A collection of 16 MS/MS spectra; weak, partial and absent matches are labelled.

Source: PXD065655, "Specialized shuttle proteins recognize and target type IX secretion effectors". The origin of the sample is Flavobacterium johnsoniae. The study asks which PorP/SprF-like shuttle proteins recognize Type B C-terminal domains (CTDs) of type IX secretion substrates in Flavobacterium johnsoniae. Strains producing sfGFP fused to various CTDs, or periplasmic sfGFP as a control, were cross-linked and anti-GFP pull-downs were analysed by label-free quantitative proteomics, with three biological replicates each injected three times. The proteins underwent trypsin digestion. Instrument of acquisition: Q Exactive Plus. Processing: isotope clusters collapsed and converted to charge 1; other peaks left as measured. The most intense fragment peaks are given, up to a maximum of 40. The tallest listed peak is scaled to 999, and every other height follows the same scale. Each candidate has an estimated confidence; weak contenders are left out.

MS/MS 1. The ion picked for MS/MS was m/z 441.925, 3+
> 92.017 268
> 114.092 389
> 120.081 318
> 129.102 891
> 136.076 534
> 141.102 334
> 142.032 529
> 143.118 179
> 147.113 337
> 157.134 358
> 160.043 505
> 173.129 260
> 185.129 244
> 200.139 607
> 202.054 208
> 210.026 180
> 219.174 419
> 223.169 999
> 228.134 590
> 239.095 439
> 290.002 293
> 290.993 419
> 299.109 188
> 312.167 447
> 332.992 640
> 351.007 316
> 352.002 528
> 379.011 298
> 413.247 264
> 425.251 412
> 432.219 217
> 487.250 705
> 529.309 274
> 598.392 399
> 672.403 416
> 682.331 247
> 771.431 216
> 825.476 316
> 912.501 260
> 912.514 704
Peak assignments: 129.102 = y1-H2O | 147.113 = y1 | 200.139 = a2 | 228.134 = b2 | 413.247 = y7²⁺ | 487.250 = y4 | 825.476 = y7 | 912.514 = y8
Suggested sequence: INLASPLKPGE[Carbamidomethyl]K
Match confidence: weak, 40%
Also possible: -
Precursor neutral mass: 1322.753 Da

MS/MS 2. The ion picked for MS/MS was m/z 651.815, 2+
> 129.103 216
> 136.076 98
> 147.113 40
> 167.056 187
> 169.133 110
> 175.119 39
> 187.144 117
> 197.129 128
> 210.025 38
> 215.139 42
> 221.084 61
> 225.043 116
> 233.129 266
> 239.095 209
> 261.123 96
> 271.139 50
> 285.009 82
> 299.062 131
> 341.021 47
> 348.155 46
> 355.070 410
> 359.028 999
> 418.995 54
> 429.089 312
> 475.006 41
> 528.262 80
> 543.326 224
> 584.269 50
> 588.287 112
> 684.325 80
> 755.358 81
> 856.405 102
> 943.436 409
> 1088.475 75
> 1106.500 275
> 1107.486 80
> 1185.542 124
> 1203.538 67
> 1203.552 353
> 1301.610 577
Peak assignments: 129.103 = y1-H2O | 136.076 = Imm-Y | 147.113 = y1 | 169.133 = a2 | 197.129 = b2 | 348.155 = internal PYS | 684.325 = y6 | 755.358 = y7 | 856.405 = y8 | 943.436 = y9 | 1106.500 = y10 | 1185.542 = y11-H2O | 1203.552 = y11
Suggested sequence: VPYSTATGYTS[Formyl]K
Match confidence: weak, 55%
Also possible: VPYSTATGYT[Formyl]SK (very weak, 15%); VPYSTAT[Formyl]GYTSK (very weak, 15%)
From protein: SusC-like TonB-dependent receptor (Fjoh_0403, A5FMY7)
Precursor neutral mass: 1301.615 Da

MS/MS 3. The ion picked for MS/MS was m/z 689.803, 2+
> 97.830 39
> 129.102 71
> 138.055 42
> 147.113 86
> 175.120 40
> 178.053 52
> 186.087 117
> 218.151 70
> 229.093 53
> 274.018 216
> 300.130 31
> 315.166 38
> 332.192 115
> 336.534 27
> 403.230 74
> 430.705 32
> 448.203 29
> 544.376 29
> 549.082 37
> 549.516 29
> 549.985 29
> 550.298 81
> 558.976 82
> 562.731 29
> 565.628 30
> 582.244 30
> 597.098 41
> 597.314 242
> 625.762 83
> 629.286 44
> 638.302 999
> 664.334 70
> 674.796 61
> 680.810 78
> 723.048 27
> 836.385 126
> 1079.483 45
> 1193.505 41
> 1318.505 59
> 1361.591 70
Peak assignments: 129.102 = y1-H2O | 147.113 = y1 | 186.087 = b2 | 218.151 = y2 | 300.130 = b3 | 315.166 = y3-NH3 | 332.192 = y3 | 403.230 = y4 | 550.298 = y5 | 664.334 = y6 | 836.385 = y7 | 1079.483 = y9 | 1193.505 = y10
Suggested sequence: ANNNED[Carbamidomethyl]NFANAK
Match confidence: moderate, 75%
Also possible: -
Precursor neutral mass: 1377.591 Da

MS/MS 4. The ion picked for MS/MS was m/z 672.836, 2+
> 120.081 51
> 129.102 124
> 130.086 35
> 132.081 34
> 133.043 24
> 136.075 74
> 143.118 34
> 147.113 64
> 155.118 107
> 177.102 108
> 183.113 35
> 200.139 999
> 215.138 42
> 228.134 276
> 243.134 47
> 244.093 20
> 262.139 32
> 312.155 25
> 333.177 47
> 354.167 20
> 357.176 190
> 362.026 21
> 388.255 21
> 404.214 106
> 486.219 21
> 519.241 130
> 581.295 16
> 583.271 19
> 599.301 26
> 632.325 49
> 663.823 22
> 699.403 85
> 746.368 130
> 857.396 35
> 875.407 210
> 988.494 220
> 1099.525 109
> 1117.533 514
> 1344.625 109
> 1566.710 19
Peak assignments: 129.102 = y1-H2O | 130.086 = y1-NH3 | 147.113 = y1 | 200.139 = a2 | 215.138 = internal IE-CO | 228.134 = b2 | 243.134 = internal IE | 244.093 = internal EN | 262.139 = y2 | 333.177 = y3 | 357.176 = b3 | 404.214 = y4 | 486.219 = internal ELEN | 519.241 = y5 | 581.295 = b5-H2O | 599.301 = b5 | 632.325 = y6 | 746.368 = y7 | 857.396 = y8-H2O | 875.407 = y8 | 988.494 = y9 | 1099.525 = y10-H2O | 1117.533 = y10
Suggested sequence: [Carbamidomethyl]-GIELENIDAADK
Match confidence: weak, 55%
Also possible: -
Precursor neutral mass: 1343.657 Da

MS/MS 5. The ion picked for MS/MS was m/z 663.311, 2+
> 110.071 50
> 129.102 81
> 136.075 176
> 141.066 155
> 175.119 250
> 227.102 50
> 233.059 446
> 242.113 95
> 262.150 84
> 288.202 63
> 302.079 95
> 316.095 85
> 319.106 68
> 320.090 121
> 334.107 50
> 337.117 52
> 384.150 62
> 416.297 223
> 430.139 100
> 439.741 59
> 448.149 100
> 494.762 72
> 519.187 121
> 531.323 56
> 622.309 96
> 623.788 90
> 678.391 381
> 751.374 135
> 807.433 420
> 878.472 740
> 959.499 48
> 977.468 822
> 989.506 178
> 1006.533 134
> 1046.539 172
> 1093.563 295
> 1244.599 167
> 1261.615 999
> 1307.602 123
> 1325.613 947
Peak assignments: 175.119 = y1 | 233.059 = b2 | 288.202 = y2 | 302.079 = b3-H2O | 320.090 = b3 | 384.150 = b4-CH4SO | 416.297 = y3 | 430.139 = b4-H2O | 439.741 = y7²⁺ | 448.149 = b4 | 494.762 = y8-H2O²⁺ | 519.187 = b5 | 531.323 = y4 | 678.391 = y5 | 807.433 = y6 | 878.472 = y7 | 989.506 = y8-NH3 | 1006.533 = y8 | 1093.563 = y9 | 1325.613 = parent
Suggested sequence: [Formyl]-GM[Oxidation]SQAEFDKLR
Match confidence: strong, 90%
Also possible: -
Calculated monoisotopic mass: 1324.6082 Da
From protein: Polysaccharide export protein (Fjoh_0353, A5FN31)
Precursor neutral mass: 1324.607 Da

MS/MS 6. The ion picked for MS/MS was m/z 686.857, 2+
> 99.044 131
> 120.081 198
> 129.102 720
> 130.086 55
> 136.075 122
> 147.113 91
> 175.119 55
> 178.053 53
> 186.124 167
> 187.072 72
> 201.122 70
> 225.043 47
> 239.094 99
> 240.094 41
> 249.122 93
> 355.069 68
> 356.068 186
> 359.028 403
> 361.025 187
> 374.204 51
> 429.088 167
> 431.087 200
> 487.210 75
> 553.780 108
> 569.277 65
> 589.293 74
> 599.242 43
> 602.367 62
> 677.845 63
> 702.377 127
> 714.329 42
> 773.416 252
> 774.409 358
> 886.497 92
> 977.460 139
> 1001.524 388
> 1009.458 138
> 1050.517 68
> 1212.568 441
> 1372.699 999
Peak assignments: 175.119 = y1 | 187.072 = b2 | 487.210 = b5 | 589.293 = y4 | 677.845 = parent-H2O²⁺ | 702.377 = y5 | 773.416 = y6 | 886.497 = y7 | 1001.524 = y8 | 1372.699 = parent
Suggested sequence: DAGKDIALEVE[Carbamidomethyl]R
Match confidence: very weak, 35%
Also possible: DAGKDIALE[Carbamidomethyl]VER (very weak, 35%)
Precursor neutral mass: 1371.699 Da

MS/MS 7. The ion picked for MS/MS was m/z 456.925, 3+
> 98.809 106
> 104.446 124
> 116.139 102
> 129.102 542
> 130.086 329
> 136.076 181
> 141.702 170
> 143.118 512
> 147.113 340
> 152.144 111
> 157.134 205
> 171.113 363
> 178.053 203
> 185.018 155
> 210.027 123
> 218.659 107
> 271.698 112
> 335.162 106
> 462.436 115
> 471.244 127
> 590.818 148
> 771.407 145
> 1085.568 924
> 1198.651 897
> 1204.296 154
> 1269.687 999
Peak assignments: 129.102 = y1-H2O | 130.086 = y1-NH3 | 143.118 = a2 | 147.113 = y1 | 171.113 = b2 | 590.818 = y10-H2O²⁺ | 771.407 = y6 | 1085.568 = y9 | 1198.651 = y10 | 1269.687 = y11
Suggested sequence: VAISNLH[Carbamidomethyl]SNTKK
Match confidence: very weak, 30%
Also possible: VAISNLHSNTK[Carbamidomethyl]K (very weak, 5%)
Precursor neutral mass: 1367.753 Da

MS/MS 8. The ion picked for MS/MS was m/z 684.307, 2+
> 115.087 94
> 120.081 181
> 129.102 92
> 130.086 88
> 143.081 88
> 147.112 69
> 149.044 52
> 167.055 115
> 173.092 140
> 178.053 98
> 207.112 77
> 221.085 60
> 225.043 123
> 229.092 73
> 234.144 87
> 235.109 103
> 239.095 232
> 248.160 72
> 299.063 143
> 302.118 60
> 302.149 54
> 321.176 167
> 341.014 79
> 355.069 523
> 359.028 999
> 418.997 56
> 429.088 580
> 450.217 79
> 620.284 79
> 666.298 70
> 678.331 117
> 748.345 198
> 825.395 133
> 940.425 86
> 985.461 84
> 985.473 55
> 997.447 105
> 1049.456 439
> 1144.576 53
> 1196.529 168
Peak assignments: 115.087 = a2 | 120.081 = Imm-F | 129.102 = y1-H2O | 130.086 = y1-NH3 | 143.081 = b2 | 147.112 = y1 | 248.160 = y2 | 678.331 = y6 | 825.395 = y7 | 940.425 = y8 | 997.447 = y9
Suggested sequence: AANNGDFTS[Formyl]DVTK
Match confidence: moderate, 65%
Also possible: AANNGDFT[Formyl]SDVTK (very weak, 20%)
From protein: Dipeptidyl-peptidase (SAMN05444388_103407, A0A1M5LBB3)
Precursor neutral mass: 1366.599 Da

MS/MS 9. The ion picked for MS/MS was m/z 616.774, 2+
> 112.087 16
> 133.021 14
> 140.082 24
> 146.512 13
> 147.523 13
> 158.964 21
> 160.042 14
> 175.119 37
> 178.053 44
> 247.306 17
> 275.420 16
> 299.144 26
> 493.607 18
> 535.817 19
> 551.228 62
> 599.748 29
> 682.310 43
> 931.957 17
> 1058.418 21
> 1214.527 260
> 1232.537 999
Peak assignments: 112.087 = Imm-R-NH3 | 175.119 = y1 | 299.144 = b2 | 551.228 = b4 | 682.310 = y5 | 1058.418 = b8 | 1232.537 = parent
Suggested sequence: [Formyl]-NRHDYNTER
Match confidence: very weak, 35%
Also possible: -
Precursor neutral mass: 1231.533 Da

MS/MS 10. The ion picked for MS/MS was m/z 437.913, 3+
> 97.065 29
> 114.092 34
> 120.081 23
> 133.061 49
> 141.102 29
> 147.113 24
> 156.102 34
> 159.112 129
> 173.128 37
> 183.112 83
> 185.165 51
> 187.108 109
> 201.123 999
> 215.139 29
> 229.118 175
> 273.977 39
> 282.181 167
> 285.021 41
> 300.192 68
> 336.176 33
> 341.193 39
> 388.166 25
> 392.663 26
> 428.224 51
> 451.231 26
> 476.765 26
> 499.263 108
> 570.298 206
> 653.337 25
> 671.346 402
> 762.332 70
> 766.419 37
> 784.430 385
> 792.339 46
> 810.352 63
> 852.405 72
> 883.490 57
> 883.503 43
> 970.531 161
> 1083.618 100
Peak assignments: 147.113 = y1 | 159.112 = internal SV-CO | 187.108 = internal SV | 201.123 = a2 | 215.139 = internal LT | 229.118 = b2 | 282.181 = internal LSV-H2O | 300.192 = internal LSV | 336.176 = y6²⁺ | 341.193 = y2 | 428.224 = y3 | 476.765 = y9-H2O²⁺ | 499.263 = y4 | 570.298 = y5 | 653.337 = y6-H2O | 671.346 = y6 | 766.419 = y7-H2O | 784.430 = y7 | 883.503 = y8 | 970.531 = y9 | 1083.618 = y10
Suggested sequence: DLLSVLTAASH[Carbamidomethyl]K
Match confidence: strong, 85%
Also possible: DLLSVLTAASHK[Carbamidomethyl] (very weak, 5%)
Calculated monoisotopic mass: 1310.7194 Da
From protein: RagB/SusD domain protein (Fjoh_0404, A5FMX2)
Precursor neutral mass: 1310.717 Da

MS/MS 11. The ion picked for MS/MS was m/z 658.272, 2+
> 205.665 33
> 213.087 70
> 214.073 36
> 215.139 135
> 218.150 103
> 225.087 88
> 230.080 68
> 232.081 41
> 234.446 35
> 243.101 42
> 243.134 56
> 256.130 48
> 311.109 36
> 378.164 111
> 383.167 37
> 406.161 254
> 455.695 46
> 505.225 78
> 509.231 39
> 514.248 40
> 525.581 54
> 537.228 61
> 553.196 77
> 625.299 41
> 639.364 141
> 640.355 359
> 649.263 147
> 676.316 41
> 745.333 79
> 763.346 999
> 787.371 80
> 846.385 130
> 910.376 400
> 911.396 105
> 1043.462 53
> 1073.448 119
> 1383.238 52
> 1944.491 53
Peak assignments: 218.150 = y2 | 225.087 = b2-H2O | 243.101 = b2 | 311.109 = internal YM[Oxidation] | 378.164 = a3 | 406.161 = b3 | 455.695 = y8²⁺ | 505.225 = y9-CH4SO²⁺ | 537.228 = y9²⁺ | 553.196 = b4 | 649.263 = parent-H2O²⁺ | 676.316 = y6 | 745.333 = y7-H2O | 763.346 = y7 | 846.385 = y8-CH4SO | 910.376 = y8 | 1073.448 = y9
Suggested sequence: [Formyl]-VDYM[Oxidation]SDDDLAK
Match confidence: strong, 85%
Also possible: -
Calculated monoisotopic mass: 1314.5286 Da
From protein: Polysaccharide export protein (Fjoh_0353, A5FN31)
Precursor neutral mass: 1314.529 Da

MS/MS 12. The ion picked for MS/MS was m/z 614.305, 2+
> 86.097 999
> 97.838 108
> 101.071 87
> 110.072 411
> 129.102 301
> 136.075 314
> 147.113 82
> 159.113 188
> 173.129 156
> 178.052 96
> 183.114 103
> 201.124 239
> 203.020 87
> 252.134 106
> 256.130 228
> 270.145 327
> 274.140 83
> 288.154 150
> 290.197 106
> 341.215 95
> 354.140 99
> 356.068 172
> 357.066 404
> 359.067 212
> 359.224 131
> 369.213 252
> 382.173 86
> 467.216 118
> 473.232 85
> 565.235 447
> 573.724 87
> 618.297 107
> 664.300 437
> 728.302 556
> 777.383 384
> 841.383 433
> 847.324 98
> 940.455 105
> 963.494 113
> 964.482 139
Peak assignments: 86.097 = Imm-L/I | 136.075 = Imm-Y | 173.129 = a2 | 183.114 = b2-H2O | 201.124 = b2 | 256.130 = internal SSV-H2O | 270.145 = b3-H2O | 274.140 = internal SSV | 288.154 = b3 | 369.213 = b4-H2O | 565.235 = y5 | 664.300 = y6-CH4SO | 728.302 = y6 | 777.383 = y7-CH4SO | 841.383 = y7 | 940.455 = y8
Suggested sequence: LSSVLYAS[Formyl]M[Oxidation]GR
Match confidence: strong, 85%
Also possible: -
Calculated monoisotopic mass: 1226.5965 Da
Precursor neutral mass: 1226.595 Da

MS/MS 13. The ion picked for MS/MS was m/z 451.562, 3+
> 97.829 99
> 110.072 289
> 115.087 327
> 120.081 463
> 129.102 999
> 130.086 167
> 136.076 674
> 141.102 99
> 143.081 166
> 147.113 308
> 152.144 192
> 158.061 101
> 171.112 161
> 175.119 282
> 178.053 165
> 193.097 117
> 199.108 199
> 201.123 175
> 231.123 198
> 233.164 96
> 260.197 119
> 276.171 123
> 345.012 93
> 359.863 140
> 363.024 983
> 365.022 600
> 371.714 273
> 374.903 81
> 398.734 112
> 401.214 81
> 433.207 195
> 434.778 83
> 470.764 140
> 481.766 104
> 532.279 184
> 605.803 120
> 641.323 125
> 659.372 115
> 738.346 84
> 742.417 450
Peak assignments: 115.087 = a2 | 129.102 = y1-H2O | 130.086 = y1-NH3 | 143.081 = b2 | 147.113 = y1 | 260.197 = y2 | 481.766 = y8²⁺ | 605.803 = y10²⁺ | 641.323 = y11²⁺
Suggested sequence: AAM[Oxidation]TSKD[Carbamidomethyl]DSILK
Match confidence: very weak, 35%
Also possible: AAM[Oxidation]TSKDD[Carbamidomethyl]SILK (very weak, 35%); AAM[Oxidation]TSK[Carbamidomethyl]DDSILK (very weak, 5%)
Precursor neutral mass: 1351.664 Da

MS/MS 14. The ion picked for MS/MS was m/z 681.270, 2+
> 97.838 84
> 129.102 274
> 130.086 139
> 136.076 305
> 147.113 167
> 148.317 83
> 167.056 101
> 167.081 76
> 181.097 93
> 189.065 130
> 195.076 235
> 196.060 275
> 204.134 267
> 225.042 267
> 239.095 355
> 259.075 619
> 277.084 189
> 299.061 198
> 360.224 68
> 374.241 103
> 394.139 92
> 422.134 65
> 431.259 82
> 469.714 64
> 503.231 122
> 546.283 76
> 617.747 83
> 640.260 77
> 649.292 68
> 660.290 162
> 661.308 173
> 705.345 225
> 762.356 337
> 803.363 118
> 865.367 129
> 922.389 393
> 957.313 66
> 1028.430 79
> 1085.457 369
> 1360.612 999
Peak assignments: 129.102 = y1-H2O | 130.086 = y1-NH3 | 136.076 = Imm-Y | 147.113 = y1 | 259.075 = b2-H2O | 277.084 = b2 | 374.241 = y4 | 422.134 = b3-H2O | 546.283 = y5 | 661.308 = y6 | 762.356 = y7 | 922.389 = y8 | 1085.457 = y9
Suggested sequence: EM[Oxidation]YC[Carbamidomethyl]TDD[Carbamidomethyl]AGVK
Match confidence: very weak, 25%
Also possible: -
Precursor neutral mass: 1360.525 Da

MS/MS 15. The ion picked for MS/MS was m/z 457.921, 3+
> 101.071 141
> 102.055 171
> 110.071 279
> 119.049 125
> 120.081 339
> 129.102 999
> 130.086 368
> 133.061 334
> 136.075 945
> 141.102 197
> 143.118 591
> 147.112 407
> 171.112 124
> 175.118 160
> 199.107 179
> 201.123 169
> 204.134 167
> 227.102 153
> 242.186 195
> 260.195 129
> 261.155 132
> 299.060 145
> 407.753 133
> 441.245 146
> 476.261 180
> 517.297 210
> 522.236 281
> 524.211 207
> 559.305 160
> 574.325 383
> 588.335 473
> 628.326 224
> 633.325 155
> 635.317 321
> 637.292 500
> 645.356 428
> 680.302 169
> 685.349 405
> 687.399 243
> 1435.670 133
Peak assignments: no ion series assigned
Suggested sequence: unknown
Precursor neutral mass: 1370.741 Da

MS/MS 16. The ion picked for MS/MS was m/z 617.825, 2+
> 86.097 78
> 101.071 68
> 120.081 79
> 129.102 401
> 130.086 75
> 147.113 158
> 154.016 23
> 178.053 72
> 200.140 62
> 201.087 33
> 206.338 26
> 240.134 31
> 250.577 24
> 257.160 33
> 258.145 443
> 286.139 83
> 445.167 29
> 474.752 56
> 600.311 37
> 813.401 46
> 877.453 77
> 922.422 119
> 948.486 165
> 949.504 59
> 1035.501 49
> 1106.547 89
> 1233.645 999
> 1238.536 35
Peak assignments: 86.097 = Imm-L/I | 101.071 = Imm-Q | 120.081 = Imm-F | 129.102 = y1-H2O | 130.086 = y1-NH3 | 147.113 = y1 | 200.140 = b2 | 257.160 = y2-H2O | 258.145 = y2-NH3 | 813.401 = b7 | 922.422 = y7 | 1035.501 = y8 | 1106.547 = y9
Suggested sequence: KAID[Carbamidomethyl]AEQFQK
Match confidence: weak, 40%
Also possible: KAIDAE[Carbamidomethyl]QFQK (very weak, 35%)
Precursor neutral mass: 1233.635 Da